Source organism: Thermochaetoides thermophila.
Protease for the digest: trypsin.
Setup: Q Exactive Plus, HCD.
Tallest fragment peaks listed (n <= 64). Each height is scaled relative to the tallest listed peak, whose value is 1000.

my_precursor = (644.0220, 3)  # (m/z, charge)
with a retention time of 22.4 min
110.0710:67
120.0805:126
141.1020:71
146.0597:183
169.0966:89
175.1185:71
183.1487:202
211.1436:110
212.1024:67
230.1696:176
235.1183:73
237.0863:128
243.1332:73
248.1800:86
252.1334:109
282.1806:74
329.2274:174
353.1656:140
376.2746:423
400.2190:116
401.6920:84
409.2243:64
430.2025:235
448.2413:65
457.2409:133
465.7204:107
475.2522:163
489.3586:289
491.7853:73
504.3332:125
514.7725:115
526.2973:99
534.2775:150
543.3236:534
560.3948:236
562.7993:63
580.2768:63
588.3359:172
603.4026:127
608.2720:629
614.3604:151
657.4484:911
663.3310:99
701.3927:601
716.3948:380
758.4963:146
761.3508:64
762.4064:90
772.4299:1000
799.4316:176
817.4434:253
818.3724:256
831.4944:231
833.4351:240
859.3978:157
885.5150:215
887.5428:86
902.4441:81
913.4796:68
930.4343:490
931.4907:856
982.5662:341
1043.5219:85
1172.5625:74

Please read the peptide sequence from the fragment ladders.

The precursor ion (m/z 644.0220, charge 3+) has a neutral mass of 1929.044 Da.

y ladder as read from the C-terminus, with water plus a proton (19.018) as the base:
y1 376.2746: +357.2568 = K(+229.16)
y2 489.3586: +113.0840 = L/I
y3 560.3948: +71.0362 = A
y4 657.4484: +97.0536 = P
y5 758.4963: +101.0479 = T
y6 887.5428: +129.0465 = E
Delta (MH+ - last y): 1042.51 = residues not identified by this step

b ladder as read from the N-terminus, with a proton (1.007) as the base:
b2 448.2413: +447.2340 = a gap consistent with A + M(+15.99), or M + S, after taking off the terminal +229.16
b3 608.2720: +160.0307 = C(+57.02)
b? 859.3978: +251.1258 = residues not identified by this step
b? 930.4343: +71.0365 = A
b? 1043.5219: +113.0876 = L/I
b? 1172.5625: +129.0406 = E

These steps get as far as <gap 447.2340>C(cam)<gap 251.1258>ALETPALK(tmt), leaving the gaps open. L stands for leucine or isoleucine, which have the same mass.

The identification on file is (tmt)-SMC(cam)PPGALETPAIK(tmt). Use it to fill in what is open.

(tmt)-SM accounts for the 447.2340 gap (calc. 447.235).
PPG accounts for the 251.1258 gap (calc. 251.127).
Peptide mass: 1929.047 Da (calculated).

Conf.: firm
Fragment assignments:
cleaved tag	230.1696
int. PPG	252.1334
int. PAI	282.1806
y4^2	329.2274
y1	376.2746
b2	448.2413
y2	489.3586
y3	560.3948
a3	580.2768
b3	608.2720
y4	657.4484
y5	758.4963
b6	859.3978
y6	887.5428
a7	902.4441
b7	930.4343
b8	1043.5219
b9	1172.5625